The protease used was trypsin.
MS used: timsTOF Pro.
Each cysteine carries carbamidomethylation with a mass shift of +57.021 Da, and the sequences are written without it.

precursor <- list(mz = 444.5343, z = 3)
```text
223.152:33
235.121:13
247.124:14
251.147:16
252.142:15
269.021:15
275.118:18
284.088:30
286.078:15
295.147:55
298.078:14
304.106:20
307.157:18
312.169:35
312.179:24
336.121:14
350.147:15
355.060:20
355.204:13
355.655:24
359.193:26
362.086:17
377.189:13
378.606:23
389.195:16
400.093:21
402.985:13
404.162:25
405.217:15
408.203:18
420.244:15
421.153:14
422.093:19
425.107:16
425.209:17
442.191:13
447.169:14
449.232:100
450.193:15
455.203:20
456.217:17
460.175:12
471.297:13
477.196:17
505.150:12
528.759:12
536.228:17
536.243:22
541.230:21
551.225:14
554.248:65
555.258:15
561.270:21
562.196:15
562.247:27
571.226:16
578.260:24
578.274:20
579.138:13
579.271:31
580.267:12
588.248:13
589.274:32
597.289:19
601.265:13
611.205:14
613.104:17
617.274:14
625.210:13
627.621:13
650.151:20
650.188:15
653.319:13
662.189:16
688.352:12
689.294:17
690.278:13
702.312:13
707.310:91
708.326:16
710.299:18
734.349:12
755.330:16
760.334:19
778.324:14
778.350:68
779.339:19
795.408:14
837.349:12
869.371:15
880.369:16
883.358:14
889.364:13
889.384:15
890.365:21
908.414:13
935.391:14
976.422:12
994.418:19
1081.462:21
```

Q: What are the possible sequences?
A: {"HLSSEAEEHHR": "firm"}

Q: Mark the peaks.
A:
- 449.232: y3
- 707.310: y5
- 778.350: y6
- 554.248: b5
- 295.147: y2-17
- 223.152: a2
- 404.162: internal-EHH
- 312.179: y2
- 536.243: b5-18
- 890.365: y7-17
- 1081.462: y9
- 541.230: y9^2+
- 578.274: y4
- 760.334: y6-18
- 994.418: y8
- 425.209: b4
- 689.294: y5-18
- 251.147: b2
- 889.384: y7-18
- 883.358: b8
- 442.191: b8^2+
- 690.278: y5-17
- 976.422: y8-18

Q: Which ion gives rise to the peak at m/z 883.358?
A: m/z 883.358: b8, the first 8 residues (HLSSEAEE), charge 1+.

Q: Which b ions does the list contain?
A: b2, b4, b5 and b8.

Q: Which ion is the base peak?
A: Assignment for m/z 449.232: y3, i.e. the last 3 residues (HHR), charge 1+.

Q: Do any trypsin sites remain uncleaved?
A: None.